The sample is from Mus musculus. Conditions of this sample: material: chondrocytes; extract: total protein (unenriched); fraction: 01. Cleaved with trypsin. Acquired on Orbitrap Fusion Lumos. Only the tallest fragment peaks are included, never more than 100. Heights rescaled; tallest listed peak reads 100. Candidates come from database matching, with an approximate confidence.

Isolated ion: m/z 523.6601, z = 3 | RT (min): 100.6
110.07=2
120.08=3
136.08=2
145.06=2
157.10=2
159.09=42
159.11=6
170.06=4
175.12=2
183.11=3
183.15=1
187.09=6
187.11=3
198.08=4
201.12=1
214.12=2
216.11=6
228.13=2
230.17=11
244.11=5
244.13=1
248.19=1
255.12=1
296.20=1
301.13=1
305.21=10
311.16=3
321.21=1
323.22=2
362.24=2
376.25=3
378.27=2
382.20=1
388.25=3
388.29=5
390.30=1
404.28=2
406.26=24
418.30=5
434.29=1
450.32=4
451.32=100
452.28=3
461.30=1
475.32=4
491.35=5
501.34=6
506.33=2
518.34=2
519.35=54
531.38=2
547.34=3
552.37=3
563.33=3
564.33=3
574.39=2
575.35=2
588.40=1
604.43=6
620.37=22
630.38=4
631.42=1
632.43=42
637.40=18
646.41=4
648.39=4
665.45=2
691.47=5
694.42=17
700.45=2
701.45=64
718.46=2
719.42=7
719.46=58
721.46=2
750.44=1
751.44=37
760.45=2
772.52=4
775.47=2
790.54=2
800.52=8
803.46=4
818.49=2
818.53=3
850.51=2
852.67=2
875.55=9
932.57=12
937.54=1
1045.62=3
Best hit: (tmtpro)-TLLSVGGWK(tmtpro)
Est. probability: 99%
Also possible: n/a
Mods: a TMTpro tag on the N-terminus and a TMTpro tag on K9
Chemical formula: C61[13C]14H123N13[15N]4O18
Calculated mass: 1567.9583 Da
Precursor mass error: +0.1 ppm
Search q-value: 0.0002
Source protein: Chitinase-3-like protein 1 (Chi3l1, Q61362)
Location: 101-109
Organism: Mus musculus
Observed mass: 1567.958 Da
Peak assignments: 451.32 -> y1 | 637.40 -> y2 | 694.42 -> y3 | 751.44 -> y4 | 850.51 -> y5 | 937.54 -> y6 | 406.26 -> b1 | 519.35 -> b2 | 632.43 -> b3 | 719.46 -> b4 | 818.53 -> b5 | 875.55 -> b6 | 932.57 -> b7 | 434.29 -> y1-NH3 | 620.37 -> y2-NH3 | 501.34 -> b2-H2O | 701.45 -> b4-H2O | 800.52 -> b5-H2O | 378.27 -> a1 | 491.35 -> a2 | 604.43 -> a3 | 691.47 -> a4 | 790.54 -> a5 | 157.10 -> int. VG | 159.11 -> int. SV-CO | 183.11 -> int. LS-H2O | 187.11 -> int. SV | 201.12 -> int. LS | 214.12 -> int. VGG | 216.11 -> int. GW-CO | 244.11 -> int. GW | 244.13 -> int. SVG | 301.13 -> int. GGW | 159.09 -> imm. W | 305.21 -> cleaved tag